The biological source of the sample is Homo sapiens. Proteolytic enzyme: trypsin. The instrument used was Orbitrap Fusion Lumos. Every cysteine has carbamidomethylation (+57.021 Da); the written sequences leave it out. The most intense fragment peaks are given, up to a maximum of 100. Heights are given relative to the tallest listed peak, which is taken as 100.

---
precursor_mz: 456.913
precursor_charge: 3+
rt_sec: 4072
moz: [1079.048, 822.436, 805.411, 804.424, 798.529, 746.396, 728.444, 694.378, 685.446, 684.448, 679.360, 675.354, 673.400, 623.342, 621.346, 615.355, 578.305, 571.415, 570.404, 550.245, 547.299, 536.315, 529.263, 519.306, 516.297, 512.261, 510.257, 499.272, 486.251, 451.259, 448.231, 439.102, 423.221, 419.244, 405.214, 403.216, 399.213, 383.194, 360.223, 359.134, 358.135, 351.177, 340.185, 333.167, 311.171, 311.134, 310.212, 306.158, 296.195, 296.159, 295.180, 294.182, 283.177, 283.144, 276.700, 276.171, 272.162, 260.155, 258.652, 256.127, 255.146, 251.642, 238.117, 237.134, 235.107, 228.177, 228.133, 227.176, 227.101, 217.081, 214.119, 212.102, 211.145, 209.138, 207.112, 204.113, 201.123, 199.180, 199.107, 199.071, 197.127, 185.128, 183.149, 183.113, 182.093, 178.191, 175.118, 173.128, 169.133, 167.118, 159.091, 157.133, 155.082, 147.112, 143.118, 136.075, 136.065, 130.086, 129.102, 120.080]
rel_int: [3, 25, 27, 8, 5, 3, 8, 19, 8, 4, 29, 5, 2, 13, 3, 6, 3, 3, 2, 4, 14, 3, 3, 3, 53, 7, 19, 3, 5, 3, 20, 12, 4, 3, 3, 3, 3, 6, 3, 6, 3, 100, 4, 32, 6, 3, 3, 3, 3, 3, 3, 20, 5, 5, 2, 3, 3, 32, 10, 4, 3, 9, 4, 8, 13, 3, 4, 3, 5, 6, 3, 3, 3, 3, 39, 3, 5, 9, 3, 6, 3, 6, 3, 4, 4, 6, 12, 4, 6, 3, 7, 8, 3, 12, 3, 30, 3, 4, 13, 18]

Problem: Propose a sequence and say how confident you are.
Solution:
  HVNPVQALSEFK (99%)

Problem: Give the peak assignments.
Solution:
120.080	immonium F
129.102	y1-H2O
130.086	y1-NH3
147.112	y1
157.133	int. AL-CO
169.133	int. PV-CO
173.128	int. LS-CO
183.113	int. LS-H2O
185.128	int. AL
197.127	int. PV
199.071	int. SE-H2O
201.123	int. LS
209.138	a2
212.102	int. NP
214.119	int. VN
217.081	int. SE
228.133	int. VQ
237.134	b2
272.162	int. ALS
276.171	y2-H2O
294.182	y2
311.171	int. VNP
333.167	b3-H2O
351.177	b3
405.214	y3-H2O
423.221	y3
448.231	b4
510.257	y4
519.306	a5
547.299	b5
623.342	y5
675.354	b6
694.378	y6
746.396	b7
804.424	y7-H2O
805.411	y7-NH3
822.436	y7

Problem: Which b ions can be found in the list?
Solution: b2, b3, b4, b5, b6 and b7.

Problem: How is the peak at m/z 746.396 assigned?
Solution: The ion at m/z 746.396 is b7, corresponding to the first 7 residues (HVNPVQA), charge 1+.

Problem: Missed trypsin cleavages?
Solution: Count: 0.